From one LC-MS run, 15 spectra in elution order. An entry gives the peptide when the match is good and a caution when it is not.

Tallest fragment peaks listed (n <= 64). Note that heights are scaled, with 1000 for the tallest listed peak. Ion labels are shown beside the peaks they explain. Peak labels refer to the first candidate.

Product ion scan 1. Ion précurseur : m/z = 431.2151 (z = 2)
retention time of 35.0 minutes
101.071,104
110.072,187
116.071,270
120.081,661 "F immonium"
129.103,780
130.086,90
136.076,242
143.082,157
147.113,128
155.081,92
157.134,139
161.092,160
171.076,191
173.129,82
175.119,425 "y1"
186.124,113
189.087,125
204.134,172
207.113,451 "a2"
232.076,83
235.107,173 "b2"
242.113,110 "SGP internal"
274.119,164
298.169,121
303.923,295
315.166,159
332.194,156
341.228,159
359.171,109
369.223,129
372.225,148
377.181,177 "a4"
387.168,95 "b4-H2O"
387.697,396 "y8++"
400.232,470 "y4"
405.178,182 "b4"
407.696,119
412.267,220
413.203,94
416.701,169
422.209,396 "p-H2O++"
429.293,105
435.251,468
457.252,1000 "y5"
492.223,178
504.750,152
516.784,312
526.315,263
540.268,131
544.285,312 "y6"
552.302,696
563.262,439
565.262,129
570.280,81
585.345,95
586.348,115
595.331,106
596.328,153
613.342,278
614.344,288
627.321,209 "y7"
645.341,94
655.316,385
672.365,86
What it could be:
* SFT[Dehydrated]SGPGAR (high)
Formula: C37H56N12O12
Mass error: +1.8 ppm
Share of listed intensity explained: 34%
Cleavages seen: 6 of 8
Source protein: Keratin, type II cytoskeletal 8 (Krt8, P11679)
Order not shown by the fragments: P6-A8

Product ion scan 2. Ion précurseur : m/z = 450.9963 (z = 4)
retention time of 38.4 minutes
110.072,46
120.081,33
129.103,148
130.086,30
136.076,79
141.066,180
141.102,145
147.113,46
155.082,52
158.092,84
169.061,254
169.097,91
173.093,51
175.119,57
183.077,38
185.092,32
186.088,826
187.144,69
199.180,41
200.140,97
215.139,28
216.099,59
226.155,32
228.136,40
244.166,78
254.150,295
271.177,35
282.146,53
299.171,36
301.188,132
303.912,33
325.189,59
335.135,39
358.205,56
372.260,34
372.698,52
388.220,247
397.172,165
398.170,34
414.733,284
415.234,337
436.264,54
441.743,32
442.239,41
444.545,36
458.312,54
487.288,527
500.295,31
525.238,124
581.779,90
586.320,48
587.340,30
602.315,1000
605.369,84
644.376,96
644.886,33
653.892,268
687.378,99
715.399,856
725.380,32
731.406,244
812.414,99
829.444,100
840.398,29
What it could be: no confident match

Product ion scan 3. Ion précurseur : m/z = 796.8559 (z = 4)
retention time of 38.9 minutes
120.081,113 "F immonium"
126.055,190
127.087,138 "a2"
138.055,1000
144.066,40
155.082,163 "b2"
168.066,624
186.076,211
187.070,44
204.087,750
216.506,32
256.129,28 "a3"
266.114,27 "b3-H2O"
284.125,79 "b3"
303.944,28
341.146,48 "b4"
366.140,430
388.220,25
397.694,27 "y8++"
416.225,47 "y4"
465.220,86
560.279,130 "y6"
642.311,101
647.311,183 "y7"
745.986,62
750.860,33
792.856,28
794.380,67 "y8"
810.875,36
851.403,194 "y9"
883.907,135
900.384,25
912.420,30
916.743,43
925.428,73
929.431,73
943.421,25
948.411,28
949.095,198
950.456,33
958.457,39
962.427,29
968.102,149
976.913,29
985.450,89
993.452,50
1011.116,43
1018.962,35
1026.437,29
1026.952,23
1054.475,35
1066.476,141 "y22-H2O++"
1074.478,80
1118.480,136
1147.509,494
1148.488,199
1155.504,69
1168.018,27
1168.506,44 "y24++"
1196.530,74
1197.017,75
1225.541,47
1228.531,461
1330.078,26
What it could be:
* GPEGPP[Oxidation]GKP[Oxidation]GEDGEP[Oxidation]GRNGNTGEVGFSGSP[Oxidation]GAR (very low)

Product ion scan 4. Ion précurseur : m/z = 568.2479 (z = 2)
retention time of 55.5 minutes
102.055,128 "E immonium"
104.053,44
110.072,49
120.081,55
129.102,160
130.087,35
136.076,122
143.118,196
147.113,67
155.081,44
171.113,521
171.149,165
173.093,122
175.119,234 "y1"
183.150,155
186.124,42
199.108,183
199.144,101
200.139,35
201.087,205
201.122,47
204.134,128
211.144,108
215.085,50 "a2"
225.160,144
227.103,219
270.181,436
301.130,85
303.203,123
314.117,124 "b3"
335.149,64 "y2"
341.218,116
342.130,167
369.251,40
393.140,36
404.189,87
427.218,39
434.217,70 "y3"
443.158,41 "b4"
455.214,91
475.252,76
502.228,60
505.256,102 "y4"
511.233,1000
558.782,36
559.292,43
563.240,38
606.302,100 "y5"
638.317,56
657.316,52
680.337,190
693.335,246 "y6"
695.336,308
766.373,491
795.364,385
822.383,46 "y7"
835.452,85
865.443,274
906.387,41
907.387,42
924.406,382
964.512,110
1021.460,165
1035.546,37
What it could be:
* C[Pyro-carbamidomethyl]VAESTAVC[Carbamidomethyl]R (low)

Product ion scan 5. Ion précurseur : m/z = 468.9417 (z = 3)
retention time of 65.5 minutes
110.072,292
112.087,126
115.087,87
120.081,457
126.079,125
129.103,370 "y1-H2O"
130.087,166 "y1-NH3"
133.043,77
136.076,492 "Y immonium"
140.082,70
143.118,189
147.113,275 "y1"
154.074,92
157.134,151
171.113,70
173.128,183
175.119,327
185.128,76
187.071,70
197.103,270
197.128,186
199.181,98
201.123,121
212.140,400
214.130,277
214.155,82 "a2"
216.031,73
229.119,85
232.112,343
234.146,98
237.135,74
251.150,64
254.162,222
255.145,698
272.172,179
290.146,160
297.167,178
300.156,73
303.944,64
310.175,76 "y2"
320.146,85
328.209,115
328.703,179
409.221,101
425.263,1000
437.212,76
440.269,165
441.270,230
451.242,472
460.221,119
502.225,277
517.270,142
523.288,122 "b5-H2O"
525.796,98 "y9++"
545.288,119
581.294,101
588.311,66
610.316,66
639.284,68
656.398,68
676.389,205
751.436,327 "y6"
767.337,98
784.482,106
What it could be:
* QIIDAIN[Deamidated]KVVYK (low)

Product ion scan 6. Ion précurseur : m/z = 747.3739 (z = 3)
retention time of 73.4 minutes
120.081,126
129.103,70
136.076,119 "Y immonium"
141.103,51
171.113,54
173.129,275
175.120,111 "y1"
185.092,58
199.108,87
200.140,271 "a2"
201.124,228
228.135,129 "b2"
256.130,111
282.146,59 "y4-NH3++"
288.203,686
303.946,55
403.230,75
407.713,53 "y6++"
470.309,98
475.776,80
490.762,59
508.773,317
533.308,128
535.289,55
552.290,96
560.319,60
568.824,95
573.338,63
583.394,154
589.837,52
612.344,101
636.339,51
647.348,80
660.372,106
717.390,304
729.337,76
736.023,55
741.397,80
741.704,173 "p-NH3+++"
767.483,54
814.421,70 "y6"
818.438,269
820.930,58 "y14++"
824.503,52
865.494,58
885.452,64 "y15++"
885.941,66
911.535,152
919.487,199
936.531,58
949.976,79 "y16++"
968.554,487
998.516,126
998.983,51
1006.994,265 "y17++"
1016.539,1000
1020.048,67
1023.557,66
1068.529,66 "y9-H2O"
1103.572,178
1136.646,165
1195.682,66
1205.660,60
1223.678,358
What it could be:
* NLNEQ[Deamidated]GLRDIANSPHELYR (moderate)
* NLNEQGLRDIAN[Deamidated]SPHELYR (very low)
Localization is not certain.
Source protein: Collagen alpha-2(VI) chain (Col6a2, Q02788)

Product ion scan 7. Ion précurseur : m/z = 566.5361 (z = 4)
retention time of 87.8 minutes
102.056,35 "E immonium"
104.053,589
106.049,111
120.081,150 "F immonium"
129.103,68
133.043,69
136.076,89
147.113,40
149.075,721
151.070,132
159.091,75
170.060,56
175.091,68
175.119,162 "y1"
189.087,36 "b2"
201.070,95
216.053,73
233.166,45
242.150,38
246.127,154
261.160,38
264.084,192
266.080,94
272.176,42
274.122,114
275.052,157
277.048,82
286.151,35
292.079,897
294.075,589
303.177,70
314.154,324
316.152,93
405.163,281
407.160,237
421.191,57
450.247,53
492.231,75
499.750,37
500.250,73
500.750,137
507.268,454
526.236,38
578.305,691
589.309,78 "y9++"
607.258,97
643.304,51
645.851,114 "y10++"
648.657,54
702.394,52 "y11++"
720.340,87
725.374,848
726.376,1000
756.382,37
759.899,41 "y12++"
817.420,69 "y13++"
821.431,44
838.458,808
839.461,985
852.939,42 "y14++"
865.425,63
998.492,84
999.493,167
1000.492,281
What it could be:
* STLQEAN[Deamidated]DILNNLKDFDRR (high)
Formula: C95H155N29O35
Mass error: -3.9 ppm
Share of listed intensity explained: 6%
Cleavages seen: 8 of 18
Source protein: Laminin subunit gamma-1 (Lamc1, P02468)
Order not shown by the fragments: S1-T2, L3-E5, N11-R18

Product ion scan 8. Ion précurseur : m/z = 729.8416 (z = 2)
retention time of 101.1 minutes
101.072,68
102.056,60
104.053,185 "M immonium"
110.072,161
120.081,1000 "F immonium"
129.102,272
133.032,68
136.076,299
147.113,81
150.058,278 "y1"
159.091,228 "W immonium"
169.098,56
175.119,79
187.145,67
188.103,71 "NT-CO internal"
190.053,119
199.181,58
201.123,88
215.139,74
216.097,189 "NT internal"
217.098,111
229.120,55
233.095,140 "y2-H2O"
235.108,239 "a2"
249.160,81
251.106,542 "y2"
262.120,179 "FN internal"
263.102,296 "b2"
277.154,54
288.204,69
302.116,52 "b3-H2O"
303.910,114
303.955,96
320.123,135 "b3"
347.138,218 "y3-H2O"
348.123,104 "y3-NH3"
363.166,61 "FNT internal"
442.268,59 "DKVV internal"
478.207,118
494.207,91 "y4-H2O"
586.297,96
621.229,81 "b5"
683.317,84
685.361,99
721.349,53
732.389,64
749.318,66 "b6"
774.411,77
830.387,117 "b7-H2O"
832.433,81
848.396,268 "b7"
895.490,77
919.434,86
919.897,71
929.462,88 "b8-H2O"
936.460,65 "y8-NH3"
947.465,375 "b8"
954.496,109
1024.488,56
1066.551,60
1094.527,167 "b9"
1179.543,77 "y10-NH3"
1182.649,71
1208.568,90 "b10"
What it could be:
* FDGWDKVVFNTM (very high)
Formula: C68H95N15O19S
Mass error: +2.5 ppm
Share of listed intensity explained: 62%
Cleavages seen: 9 of 11
Source protein: Galectin-4 (Lgals4, Q8K419)
Order not shown by the fragments: F1-D2, W4-D5

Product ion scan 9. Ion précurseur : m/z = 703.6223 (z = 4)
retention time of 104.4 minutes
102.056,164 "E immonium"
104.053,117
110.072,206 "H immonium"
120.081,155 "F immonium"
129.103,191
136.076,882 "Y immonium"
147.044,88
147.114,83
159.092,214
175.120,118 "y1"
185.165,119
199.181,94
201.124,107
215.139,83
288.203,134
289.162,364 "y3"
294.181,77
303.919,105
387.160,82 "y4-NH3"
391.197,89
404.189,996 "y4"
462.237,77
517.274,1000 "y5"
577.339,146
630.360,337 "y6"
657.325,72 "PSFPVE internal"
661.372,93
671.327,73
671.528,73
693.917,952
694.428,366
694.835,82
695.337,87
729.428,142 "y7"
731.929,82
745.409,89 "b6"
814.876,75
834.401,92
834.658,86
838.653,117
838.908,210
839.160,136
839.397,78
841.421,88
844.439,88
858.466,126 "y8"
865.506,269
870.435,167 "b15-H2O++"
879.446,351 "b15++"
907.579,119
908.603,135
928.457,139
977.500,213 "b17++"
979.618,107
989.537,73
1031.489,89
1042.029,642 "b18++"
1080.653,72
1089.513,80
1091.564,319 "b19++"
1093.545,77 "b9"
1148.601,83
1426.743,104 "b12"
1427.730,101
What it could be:
* YAFLLHGYQPVHPSFPVEVLIN[Deamidated]GGR (high)
Formula: C134H195N33O34
Mass error: +2.0 ppm
Share of listed intensity explained: 53%
Cleavages seen: 11 of 24
Source protein: Laminin subunit alpha-5 (Lama5, Q61001)
Order not shown by the fragments: Y1-H6, G7-Q9, P10-H12, P13-F15, P16-V17

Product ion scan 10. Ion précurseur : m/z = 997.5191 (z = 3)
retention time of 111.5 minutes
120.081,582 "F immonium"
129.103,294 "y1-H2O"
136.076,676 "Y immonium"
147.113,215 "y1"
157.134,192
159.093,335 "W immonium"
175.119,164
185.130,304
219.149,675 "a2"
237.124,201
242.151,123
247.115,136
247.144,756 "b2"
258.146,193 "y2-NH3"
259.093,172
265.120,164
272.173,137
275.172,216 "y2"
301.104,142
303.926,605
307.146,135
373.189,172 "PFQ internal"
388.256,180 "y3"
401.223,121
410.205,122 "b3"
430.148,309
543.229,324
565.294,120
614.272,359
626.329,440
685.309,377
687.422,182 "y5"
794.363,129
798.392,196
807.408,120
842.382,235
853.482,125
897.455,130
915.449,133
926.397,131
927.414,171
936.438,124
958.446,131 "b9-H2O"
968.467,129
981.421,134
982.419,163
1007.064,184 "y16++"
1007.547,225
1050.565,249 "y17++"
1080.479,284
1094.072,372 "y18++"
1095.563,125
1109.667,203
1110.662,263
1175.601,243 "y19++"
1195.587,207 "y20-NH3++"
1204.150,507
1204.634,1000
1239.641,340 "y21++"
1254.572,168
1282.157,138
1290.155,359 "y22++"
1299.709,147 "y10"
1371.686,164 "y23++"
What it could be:
* VFYTAGYSSPFQLLDRNNEVWLIQK picked at isotope +2 (very high)
Formula: C140H206N34O39
Share of listed intensity explained: 43%
Cleavages seen: 12 of 24
Source protein: Heme-binding protein 2 (Hebp2, Q9WU63)
Order not shown by the fragments: V1-F2, A5-G6, P10-D15, R16-V20, W21-L22

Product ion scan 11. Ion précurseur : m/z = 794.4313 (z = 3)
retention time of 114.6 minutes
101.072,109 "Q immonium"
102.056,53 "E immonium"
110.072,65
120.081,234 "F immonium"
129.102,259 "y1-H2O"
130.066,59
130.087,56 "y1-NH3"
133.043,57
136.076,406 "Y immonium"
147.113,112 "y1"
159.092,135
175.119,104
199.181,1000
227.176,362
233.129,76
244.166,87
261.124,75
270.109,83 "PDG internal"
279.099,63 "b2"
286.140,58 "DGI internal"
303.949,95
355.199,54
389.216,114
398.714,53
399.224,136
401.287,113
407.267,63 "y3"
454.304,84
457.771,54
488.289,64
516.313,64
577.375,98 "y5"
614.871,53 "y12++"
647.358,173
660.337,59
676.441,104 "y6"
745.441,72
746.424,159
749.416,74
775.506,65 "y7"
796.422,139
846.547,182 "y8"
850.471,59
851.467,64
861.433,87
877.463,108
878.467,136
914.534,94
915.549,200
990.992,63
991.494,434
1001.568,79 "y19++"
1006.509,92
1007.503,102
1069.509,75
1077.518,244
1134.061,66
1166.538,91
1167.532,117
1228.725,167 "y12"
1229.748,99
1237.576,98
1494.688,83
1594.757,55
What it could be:
* YN[Deamidated]TFGEALKQPDGIAVVGIFLK (high)
Formula: C112H173N25O32
Mass error: +1.8 ppm
Share of listed intensity explained: 28%
Cleavages seen: 9 of 21
Source protein: Carbonic anhydrase 3 (Ca3, P16015)
Order not shown by the fragments: Y1-N2, F4-Q10, P11-I14, G18-I19, F20-L21

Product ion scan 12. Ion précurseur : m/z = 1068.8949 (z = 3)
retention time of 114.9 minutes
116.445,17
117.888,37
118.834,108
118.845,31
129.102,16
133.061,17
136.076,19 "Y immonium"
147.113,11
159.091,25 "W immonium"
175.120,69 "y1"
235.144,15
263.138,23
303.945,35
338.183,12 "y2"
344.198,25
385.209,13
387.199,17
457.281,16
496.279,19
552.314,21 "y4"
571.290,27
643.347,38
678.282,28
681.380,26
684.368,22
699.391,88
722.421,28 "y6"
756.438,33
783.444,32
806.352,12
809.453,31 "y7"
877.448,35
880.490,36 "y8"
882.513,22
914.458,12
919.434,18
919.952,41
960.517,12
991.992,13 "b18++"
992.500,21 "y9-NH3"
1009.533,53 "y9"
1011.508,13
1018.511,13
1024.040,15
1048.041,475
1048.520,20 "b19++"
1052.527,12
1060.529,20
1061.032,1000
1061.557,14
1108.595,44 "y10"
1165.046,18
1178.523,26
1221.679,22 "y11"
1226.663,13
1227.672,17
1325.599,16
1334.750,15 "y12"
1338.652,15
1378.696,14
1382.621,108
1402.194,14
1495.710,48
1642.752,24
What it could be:
* EAC[Carbamidomethyl]AELQKPALTGADWQLLVEASGITIYR picked at isotope +1 (high)
Formula: C142H227N37O45S
Share of listed intensity explained: 14%
Cleavages seen: 10 of 28
Source protein: Phosphatidylcholine transfer protein (Pctp, P53808)
Order not shown by the fragments: E1-Q17, G24-I25, T26-I27

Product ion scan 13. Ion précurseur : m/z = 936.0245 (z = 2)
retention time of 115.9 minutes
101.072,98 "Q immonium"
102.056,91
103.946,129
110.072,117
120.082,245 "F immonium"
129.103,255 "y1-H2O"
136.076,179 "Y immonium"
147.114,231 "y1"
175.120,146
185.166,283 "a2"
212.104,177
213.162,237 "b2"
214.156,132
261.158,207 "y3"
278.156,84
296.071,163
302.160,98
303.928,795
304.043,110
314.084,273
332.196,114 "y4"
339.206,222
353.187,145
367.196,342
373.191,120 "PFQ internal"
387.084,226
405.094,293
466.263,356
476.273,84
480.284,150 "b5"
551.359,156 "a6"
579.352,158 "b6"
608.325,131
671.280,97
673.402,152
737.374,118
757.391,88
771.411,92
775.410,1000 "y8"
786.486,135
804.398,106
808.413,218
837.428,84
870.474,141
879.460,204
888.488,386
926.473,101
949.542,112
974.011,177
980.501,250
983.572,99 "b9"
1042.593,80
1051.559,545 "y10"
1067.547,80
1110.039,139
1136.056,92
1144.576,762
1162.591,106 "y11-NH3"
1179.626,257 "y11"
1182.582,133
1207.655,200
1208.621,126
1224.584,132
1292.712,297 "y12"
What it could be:
* VLID[Dehydrated]GVLQYLPFQAAGGK (high)
Formula: C89H139N21O23
Mass error: -0.4 ppm
Share of listed intensity explained: 36%
Cleavages seen: 10 of 17
Source protein: Mucin-2 (Fcgbp, E9Q9C6)
Order not shown by the fragments: V1-L2, I3-G5, P11-A14

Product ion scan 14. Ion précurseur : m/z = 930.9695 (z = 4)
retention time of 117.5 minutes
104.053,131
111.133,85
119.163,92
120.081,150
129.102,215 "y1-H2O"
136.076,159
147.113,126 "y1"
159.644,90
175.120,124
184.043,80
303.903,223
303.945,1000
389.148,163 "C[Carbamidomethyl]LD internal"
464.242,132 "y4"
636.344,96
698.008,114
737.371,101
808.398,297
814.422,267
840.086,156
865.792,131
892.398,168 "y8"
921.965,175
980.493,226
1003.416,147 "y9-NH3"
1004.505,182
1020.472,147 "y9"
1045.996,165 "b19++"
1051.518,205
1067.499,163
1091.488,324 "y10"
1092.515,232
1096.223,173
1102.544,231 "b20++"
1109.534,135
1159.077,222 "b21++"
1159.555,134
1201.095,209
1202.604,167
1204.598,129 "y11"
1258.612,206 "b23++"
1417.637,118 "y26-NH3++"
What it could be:
* LKITAADRTEGSLEGC[Carbamidomethyl]LDC[Carbamidomethyl]LLQALAQNNAETSEK picked at isotope +1 (high)
Formula: C153H259N45O58S2
Share of listed intensity explained: 32%
Cleavages seen: 9 of 33
Order not shown by the fragments: L1-C19, Q22-A23, N27-E30, T31-E33

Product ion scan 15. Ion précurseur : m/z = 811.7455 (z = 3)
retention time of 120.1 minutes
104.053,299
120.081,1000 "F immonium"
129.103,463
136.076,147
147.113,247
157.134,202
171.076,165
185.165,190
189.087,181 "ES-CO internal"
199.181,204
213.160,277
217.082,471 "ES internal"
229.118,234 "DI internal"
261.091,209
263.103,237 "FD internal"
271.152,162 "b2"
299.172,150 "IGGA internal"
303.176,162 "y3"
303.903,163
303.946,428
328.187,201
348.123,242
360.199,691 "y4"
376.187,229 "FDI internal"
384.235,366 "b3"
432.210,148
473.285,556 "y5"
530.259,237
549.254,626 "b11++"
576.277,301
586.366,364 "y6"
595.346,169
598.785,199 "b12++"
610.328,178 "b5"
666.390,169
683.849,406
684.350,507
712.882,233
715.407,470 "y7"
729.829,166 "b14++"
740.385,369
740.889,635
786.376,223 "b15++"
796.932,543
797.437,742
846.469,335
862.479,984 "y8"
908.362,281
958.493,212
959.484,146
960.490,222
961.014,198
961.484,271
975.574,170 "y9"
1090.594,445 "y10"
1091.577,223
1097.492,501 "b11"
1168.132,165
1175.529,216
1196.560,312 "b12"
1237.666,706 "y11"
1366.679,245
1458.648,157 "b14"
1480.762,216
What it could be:
* NRIPESGGDNGVFDIFELIGGAR (very high)
Formula: C106H165N31O35
Mass error: +2.6 ppm
Share of listed intensity explained: 48%
Cleavages seen: 13 of 22
Source protein: Thrombospondin-1 (Thbs1, P35441)
Order not shown by the fragments: N1-R2, P4-E5, S6-G11, G21-R23

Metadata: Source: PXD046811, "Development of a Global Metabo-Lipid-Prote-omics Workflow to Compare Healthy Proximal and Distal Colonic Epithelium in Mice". The sample under study is from Mus musculus. Recorded for this sample: genotype: wild type; health: healthy. Cleavage enzyme: trypsin. Spectra were recorded on Q Exactive HF-X using HCD fragmentation.